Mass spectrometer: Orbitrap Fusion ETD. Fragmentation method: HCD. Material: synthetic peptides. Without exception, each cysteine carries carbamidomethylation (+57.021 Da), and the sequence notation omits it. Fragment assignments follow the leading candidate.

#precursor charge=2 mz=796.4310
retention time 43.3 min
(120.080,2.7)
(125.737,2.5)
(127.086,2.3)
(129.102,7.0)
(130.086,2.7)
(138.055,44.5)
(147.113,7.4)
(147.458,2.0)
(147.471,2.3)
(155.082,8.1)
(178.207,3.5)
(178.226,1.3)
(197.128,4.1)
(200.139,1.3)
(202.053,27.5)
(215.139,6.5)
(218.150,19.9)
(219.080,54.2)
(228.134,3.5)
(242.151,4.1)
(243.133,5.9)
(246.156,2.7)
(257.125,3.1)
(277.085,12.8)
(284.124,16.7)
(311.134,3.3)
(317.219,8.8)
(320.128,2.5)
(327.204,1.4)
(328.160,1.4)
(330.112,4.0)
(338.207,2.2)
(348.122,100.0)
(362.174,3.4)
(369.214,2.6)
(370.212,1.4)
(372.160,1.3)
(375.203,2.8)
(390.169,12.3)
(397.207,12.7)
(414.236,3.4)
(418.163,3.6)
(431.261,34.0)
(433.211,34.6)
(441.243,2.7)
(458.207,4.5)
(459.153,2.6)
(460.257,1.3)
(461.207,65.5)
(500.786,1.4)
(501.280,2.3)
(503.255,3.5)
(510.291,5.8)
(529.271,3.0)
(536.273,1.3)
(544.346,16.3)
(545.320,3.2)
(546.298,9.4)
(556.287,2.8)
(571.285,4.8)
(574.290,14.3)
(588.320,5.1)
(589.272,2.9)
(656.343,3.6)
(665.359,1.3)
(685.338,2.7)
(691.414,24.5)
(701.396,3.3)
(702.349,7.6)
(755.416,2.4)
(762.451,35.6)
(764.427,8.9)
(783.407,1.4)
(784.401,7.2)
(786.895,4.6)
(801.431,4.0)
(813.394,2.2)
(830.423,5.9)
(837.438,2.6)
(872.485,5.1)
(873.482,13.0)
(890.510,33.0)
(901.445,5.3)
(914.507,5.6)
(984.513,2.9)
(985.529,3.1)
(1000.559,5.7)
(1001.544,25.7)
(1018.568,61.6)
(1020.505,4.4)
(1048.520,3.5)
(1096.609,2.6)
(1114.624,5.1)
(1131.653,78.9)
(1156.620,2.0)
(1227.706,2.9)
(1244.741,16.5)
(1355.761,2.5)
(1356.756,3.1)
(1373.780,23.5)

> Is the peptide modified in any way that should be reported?
Yes. Modification entry: oxidation on M2.

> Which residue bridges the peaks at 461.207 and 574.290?
The gap comes to 113.083. The residue that fits is leucine or isoleucine (L/I), residue mass 113.084.

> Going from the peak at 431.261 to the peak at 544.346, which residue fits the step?
The observed gap, 113.085, agrees with the residue mass of leucine or isoleucine (L/I), 113.084.

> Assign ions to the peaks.
147.113 [y1 +K], 218.150 [y2 +A], 317.219 [y3 +V], 431.261 [y4 +N], 544.346 [y5 +I], 691.414 [y6 +F], 762.451 [y7 +A], 890.510 [y8 +Q], 1018.568 [y9 +Q], 1131.653 [y10 +I], 1244.741 [y11 +I], 1373.780 [y12 +E], 219.080 [b2 +AM[Oxidation]], 348.122 [b3 +E], 461.207 [b4 +I], 574.290 [b5 +I], 702.349 [b6 +Q], 901.445 [b8 +QA], 1048.520 [b9 +F], 129.102 [y1-18], 130.086 [y1-17], 200.139 [y2-18], 414.236 [y4-17], 873.482 [y8-17], 1001.544 [y9-17], 1114.624 [y10-17], 1227.706 [y11-17], 1355.761 [y12-18], 1356.756 [y12-17], 155.082 [b2-64], 284.124 [b3-64], 330.112 [b3-18], 397.207 [b4-64], 510.291 [b5-64], 837.438 [b8-64], 984.513 [b9-64], 320.128 [a3], 433.211 [a4], 546.298 [a5], 1020.505 [a9], 764.427 [p-64(2+)], 215.139 [internal-EI-28], 228.134 [internal-IN], 242.151 [internal-IQ], 243.133 [internal-EI], 257.125 [internal-QQ], 277.085 [internal-M[Oxidation]E], 327.204 [internal-INV], 328.160 [internal-QQA], 370.212 [internal-IQQ], 372.160 [internal-M[Oxidation]EI-18], 375.203 [internal-FIN], 390.169 [internal-M[Oxidation]EI], 441.243 [internal-IQQA], 460.257 [internal-QAFI], 503.255 [internal-M[Oxidation]EII], 120.080 [imm. F], 985.529 [b9-64 M+1]

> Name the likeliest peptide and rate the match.
AM[Oxidation]EIIQQAFINVAK (secure, 99%)